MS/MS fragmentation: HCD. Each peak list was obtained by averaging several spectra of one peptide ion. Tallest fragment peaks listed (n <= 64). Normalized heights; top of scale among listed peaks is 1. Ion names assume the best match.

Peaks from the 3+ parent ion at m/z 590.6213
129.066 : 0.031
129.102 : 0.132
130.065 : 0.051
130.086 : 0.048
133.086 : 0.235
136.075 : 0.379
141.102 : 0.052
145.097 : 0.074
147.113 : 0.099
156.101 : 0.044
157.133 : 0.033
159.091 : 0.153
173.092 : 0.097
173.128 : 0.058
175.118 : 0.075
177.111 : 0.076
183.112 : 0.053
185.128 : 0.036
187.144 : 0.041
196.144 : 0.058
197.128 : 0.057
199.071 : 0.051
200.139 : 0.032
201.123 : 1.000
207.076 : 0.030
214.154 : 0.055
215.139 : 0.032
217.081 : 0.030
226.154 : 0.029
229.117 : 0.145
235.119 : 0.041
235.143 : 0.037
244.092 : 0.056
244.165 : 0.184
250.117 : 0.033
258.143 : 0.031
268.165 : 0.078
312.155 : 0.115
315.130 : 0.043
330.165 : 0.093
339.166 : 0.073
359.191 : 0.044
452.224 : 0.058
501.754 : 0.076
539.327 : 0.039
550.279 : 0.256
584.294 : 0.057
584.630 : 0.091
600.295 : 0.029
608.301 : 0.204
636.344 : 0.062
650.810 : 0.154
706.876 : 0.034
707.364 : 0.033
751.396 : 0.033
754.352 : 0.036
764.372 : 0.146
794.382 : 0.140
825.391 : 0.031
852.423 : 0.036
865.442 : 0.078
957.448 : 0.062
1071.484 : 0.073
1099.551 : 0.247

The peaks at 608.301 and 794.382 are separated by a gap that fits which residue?
Gap 186.081: tryptophan (W), residue mass 186.079.

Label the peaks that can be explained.
147.113 -> y1 +K, 244.165 -> y2 +P, 608.301 -> y5 +SNY, 794.382 -> y6 +W, 957.448 -> y7 +Y, 1071.484 -> y8 +N, 173.092 -> b2 +AT, 600.295 -> b6, 129.102 -> y1-H2O, 130.086 -> y1-NH3, 226.154 -> y2-H2O, 268.165 -> b3-H2O, 145.097 -> a2, 315.130 -> internal-ADQ, 136.075 -> immonium Y, 159.091 -> immonium W

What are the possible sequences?
ATLADQVNYWSNYPK
Match confidence: 99%

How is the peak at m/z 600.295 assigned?
At m/z 600.295 the ion is b6, which denotes the first 6 residues (ATLADQ), charge 1+.